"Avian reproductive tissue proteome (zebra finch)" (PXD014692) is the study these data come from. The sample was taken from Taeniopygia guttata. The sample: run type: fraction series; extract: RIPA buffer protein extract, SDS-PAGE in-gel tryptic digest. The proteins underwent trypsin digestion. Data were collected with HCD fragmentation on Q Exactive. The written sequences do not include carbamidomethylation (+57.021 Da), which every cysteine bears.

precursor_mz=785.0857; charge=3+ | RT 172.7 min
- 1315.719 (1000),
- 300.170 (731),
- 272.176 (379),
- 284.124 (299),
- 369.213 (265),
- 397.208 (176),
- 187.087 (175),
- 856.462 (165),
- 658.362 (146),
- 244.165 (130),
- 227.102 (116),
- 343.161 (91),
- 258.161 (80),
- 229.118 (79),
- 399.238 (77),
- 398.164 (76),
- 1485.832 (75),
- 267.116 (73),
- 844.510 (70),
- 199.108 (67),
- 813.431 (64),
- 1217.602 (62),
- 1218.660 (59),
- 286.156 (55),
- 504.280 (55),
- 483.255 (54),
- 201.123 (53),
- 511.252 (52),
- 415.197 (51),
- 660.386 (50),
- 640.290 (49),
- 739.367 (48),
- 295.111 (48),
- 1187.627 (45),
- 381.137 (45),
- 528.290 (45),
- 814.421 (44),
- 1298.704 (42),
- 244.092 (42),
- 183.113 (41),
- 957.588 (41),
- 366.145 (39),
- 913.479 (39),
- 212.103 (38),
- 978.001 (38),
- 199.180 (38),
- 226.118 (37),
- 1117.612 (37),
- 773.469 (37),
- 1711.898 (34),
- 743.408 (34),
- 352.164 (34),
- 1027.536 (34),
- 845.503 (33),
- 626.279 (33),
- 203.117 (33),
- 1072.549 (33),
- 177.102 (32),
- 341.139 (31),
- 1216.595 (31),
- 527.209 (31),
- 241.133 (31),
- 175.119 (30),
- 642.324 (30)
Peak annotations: 199.108 int(PT) | 201.123 int(VE-CO) | 212.103 int(NP) | 227.102 int(PE) | 229.118 int(VE) | 244.092 int(EN) | 244.165 y2 | 258.161 int(WV-CO) | 272.176 a2 | 284.124 int(PEG) | 286.156 int(WV) | 300.170 b2 | 343.161 int(VEN) | 369.213 int(GIPT) | 397.208 int(PEGI) | 398.164 int(NPEG) | 399.238 b3 | 415.197 int(WVE) | 504.280 y4 | 528.290 b4 | 642.324 b5 | 658.362 y11++ | 660.386 y5 | 739.367 b6 | 743.408 y13++ | 773.469 y6 | 844.510 y7 | 856.462 y15++ | 913.479 y16++ | 957.588 y8 | 978.001 y17++ | 1027.536 y18++ | 1117.612 y9 | 1218.660 y10 | 1298.704 y11-NH3 | 1315.719 y11 | 1485.832 y13 | 1711.898 y15
Sequence: LWVENPEGIPTCLALRPYPK, 0.99
Theoretical neutral mass: 2352.2300 Da | Precursor mass error: +2.2 ppm | Bonds covered: 15 of 19 | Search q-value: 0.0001 | Species: Taeniopygia guttata | Order not fixed by the main ion series: L1-W2, G8-I9, P17-Y18, P19-K20